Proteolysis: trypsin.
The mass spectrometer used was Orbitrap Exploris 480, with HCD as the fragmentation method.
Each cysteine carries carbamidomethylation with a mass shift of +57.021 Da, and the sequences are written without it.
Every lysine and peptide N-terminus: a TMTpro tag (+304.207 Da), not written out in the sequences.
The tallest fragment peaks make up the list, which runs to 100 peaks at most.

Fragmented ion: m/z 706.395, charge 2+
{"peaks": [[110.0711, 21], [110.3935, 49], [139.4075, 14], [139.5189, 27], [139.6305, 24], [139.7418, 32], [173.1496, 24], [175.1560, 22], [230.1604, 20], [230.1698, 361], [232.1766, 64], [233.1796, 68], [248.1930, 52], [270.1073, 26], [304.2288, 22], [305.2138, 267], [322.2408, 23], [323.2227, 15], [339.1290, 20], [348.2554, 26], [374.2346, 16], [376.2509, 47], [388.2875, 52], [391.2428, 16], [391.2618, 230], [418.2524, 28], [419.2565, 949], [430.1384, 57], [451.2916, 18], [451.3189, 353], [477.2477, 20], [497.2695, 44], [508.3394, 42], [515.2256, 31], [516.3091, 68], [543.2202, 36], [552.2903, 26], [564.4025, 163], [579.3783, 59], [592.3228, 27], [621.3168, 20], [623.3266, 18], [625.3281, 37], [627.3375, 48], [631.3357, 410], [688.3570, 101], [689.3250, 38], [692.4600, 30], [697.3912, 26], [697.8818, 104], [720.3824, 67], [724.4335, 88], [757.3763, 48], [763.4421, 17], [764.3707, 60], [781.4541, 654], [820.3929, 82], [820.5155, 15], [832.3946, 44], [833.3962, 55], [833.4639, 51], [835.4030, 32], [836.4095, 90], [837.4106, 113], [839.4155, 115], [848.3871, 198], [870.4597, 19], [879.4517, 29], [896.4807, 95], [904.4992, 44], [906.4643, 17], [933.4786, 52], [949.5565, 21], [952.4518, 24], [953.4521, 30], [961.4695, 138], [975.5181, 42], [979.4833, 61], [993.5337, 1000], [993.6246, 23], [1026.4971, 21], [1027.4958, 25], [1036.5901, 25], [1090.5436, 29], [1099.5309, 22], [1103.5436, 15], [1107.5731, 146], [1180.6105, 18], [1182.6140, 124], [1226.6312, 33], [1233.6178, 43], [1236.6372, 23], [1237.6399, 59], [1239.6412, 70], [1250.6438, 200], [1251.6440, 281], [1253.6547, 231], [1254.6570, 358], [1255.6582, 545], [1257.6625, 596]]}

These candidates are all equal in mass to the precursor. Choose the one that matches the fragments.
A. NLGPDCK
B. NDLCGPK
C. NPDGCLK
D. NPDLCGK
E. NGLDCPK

C fits best. b and y ion matches: 5 for A, 5 for B, 13 for C, 10 for D and 5 for E.

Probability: 99%
Annotation:
| m/z | ion |
|---|---|
| 993.5337 | y_6 |
| 419.2565 | b_1 |
| 781.4541 | y_4 |
| 631.3357 | b_3 |
| 451.3189 | y_1 |
| 305.2138 | intact tag |
| 391.2618 | a_1 |
| 848.3871 | b_5 |
| 564.4025 | y_2 |
| 961.4695 | b_6 |
| 697.8818 | parent-NH3++ |
| 688.3570 | b_4 |
| 896.4807 | y_5 |
| 724.4335 | y_3 |
| 820.3929 | a_5 |
| 516.3091 | b_2 |
| 430.1384 | internal PDGC |
| 933.4786 | a_6 |
| 497.2695 | y_6++ |
| 975.5181 | y_6-H2O |
| 543.2202 | internal PDGCL |
| 879.4517 | y_5-NH3 |
| 270.1073 | internal PDG |
| 697.3912 | parent-H2O++ |
| 763.4421 | y_4-H2O |